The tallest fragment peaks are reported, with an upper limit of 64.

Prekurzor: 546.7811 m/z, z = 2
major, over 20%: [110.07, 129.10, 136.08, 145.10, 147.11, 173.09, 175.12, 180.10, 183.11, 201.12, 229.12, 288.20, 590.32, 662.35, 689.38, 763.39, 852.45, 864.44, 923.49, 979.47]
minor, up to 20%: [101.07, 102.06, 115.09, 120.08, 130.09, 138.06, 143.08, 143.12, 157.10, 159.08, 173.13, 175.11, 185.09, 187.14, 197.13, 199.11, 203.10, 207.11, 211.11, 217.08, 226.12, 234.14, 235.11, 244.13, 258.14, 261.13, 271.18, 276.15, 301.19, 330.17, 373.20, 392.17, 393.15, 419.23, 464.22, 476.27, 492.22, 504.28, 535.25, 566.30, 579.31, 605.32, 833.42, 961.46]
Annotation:
  175.12 y1
  201.12 a2
  211.11 b2-H2O
  229.12 b2
  271.18 y2-NH3
  288.20 y2
  330.17 b3
  373.20 y7-H2O++
  504.28 y4
  605.32 y5
  662.35 y6
  763.39 y7
  864.44 y8
  961.46 y9-H2O
  979.47 y9
Top hit: IDTTGTTDLR (prob. 0.99)
Modifications: none
Formula: C44H77N13O19
Precursor error: +1.6 ppm
Cleavages seen: 8 of 9
Organism: Drosophila melanogaster
Precursor neutral mass: 1091.548 Da

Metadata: Biological source: Drosophila melanogaster. Digestion: trypsin. Run on Q Exactive, fragmented with HCD.